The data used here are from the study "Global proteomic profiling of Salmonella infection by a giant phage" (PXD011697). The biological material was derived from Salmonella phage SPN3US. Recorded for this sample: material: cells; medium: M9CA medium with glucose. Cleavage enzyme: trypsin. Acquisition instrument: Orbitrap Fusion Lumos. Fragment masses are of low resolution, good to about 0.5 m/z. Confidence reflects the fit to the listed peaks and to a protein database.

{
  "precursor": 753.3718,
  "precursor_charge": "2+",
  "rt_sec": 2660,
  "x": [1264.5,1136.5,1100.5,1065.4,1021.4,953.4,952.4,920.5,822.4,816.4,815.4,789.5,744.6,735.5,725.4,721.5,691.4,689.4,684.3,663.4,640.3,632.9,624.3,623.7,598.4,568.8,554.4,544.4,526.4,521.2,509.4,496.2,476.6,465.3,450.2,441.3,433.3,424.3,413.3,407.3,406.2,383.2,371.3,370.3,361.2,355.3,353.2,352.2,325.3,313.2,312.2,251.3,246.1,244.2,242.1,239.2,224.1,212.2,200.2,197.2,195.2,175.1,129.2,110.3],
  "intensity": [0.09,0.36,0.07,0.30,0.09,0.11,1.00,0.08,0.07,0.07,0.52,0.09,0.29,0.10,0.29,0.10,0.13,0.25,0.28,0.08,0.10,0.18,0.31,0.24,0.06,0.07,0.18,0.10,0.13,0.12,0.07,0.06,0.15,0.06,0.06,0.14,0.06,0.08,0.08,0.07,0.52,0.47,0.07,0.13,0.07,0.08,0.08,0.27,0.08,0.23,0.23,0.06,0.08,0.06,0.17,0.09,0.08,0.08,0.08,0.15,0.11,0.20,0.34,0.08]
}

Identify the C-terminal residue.
R, arginine.

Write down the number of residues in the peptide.
Peptide length = 12 residues.

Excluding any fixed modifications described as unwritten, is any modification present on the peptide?
Yes. What should be reported: carbamidomethylation on C10.

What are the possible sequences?
1. KLQALHMYDC(cam)AR	confident

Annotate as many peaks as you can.
imm H: 110.3
y1: 175.1
b2-H2O: 224.1
b2: 242.1
y2: 246.1
b3-H2O: 352.2
b3: 370.3
y3: 406.2
y3 isotope: 407.3
a4: 413.3
b4-NH3: 424.3
b4: 441.3
y4: 521.2
a5: 526.4
b5: 554.4
y9^2+: 568.8
y10^2+: 632.9
a6: 663.4
y5: 684.3
y11^2+: 689.4
b6: 691.4
precursor-H2O^2+: 744.6
y6: 815.4
y6 isotope: 816.4
b7: 822.4
y7: 952.4
y7 isotope: 953.4
y8: 1065.4
b9: 1100.5
y9: 1136.5
y10: 1264.5

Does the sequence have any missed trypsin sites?
Missed cleavage count: 1; located after K1.